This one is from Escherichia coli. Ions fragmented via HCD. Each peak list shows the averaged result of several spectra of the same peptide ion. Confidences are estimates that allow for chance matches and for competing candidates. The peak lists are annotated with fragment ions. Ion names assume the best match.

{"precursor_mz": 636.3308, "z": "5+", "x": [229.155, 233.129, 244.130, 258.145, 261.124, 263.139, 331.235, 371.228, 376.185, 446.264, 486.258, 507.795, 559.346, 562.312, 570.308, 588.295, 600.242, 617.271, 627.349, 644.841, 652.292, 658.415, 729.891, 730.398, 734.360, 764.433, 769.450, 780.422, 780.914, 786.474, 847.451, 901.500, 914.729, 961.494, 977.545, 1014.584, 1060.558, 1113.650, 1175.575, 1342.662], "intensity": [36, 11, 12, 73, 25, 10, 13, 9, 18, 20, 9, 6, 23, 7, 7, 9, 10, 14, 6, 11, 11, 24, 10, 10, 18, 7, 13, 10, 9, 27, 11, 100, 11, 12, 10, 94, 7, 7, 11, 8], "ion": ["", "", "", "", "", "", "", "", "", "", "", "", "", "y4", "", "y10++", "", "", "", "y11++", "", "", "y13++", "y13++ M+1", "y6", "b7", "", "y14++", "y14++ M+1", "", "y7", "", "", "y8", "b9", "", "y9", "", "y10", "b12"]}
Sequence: VSLIHVDVNYSDLYTGLIDVNLGDMQKR [fairly high]
Formula: C140H225N37O45S
Monoisotopic mass: 3176.6176 Da
Intensity explained: 20%
Source protein: Universal stress protein A (uspA, P0AED0)
Position in protein: 34-61